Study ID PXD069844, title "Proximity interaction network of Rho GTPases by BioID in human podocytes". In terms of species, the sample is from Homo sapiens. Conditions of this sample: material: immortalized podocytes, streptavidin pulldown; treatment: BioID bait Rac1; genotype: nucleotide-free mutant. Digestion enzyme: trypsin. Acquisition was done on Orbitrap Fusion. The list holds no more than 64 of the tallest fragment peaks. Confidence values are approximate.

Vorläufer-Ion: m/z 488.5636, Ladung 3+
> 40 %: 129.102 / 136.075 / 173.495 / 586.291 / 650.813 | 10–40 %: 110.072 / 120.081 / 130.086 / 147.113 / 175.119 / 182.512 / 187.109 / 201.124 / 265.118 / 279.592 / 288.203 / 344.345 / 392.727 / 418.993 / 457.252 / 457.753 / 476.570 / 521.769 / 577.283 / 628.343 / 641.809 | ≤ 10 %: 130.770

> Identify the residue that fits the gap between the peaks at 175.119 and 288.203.
The peaks are 113.084 apart, matching leucine or isoleucine (L/I) with residue mass 113.084.

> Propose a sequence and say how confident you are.
YEEEERPNEIR
Estimated confidence: high

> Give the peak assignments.
Y immonium (136.075); y1 (175.119); a2 (265.118); y2 (288.203); y6++ (392.727); y7++ (457.252); y7++ isotope (457.753); y8++ (521.769); y9-H2O++ (577.283); y9++ (586.291); y5 (628.343); y10-H2O++ (641.809); y10++ (650.813)

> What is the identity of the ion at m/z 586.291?
m/z 586.291: y9++, the last 9 residues (EEERPNEIR), charge 2+.